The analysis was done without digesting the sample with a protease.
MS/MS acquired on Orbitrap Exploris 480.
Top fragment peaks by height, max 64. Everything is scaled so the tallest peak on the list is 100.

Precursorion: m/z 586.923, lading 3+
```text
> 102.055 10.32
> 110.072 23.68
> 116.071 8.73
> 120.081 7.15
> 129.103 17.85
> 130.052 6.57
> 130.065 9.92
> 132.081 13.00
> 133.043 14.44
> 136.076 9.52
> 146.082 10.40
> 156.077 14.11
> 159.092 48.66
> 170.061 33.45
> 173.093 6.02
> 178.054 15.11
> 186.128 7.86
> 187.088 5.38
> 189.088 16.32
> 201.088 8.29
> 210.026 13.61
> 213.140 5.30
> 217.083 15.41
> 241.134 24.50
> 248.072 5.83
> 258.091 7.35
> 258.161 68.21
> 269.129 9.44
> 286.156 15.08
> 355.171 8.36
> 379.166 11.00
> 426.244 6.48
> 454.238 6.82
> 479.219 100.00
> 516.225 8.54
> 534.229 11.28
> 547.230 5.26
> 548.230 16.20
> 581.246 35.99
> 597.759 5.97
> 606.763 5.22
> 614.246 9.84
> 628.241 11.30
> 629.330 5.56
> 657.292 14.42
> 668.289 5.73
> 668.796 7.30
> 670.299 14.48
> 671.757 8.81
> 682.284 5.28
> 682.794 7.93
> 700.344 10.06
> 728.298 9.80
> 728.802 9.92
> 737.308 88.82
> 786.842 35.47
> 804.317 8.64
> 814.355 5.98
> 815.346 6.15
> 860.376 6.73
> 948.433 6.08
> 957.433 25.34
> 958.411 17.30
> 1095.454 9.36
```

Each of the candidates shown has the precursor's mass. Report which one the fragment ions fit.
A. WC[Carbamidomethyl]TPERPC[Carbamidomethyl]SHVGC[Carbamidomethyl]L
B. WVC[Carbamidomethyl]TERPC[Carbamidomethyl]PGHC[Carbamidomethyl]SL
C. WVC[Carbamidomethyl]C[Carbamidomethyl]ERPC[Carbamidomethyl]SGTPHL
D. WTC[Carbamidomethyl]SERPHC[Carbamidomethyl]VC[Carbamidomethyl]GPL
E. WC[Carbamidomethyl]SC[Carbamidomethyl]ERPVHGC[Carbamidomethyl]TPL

Choice B, WVC[Carbamidomethyl]TERPC[Carbamidomethyl]PGHC[Carbamidomethyl]SL. Looking at matched b and y ions, we get 1 for A, 9 for B, 4 for C, 3 for D and 2 for E.

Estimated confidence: almost certain
Matched peaks: 379.166 is y3, 516.225 is y4, 670.299 is y6, 606.763 is y10++, 657.292 is y11++, 737.308 is y12++, 786.842 is y13++, 286.156 is b2, 547.230 is b4, 597.759 is y10-H2O++, 728.298 is y12-H2O++, 815.346 is b6-NH3, 682.284 is b11-NH3++, 258.161 is a2, 581.246 is parent-NH3+++, 248.072 is int(C[Carbamidomethyl]S), 258.091 is int(PC[Carbamidomethyl]), 102.055 is E immonium, 110.072 is H immonium, 133.043 is C(cam) immonium, 159.092 is W immonium, 728.802 is y12-H2O++ iso1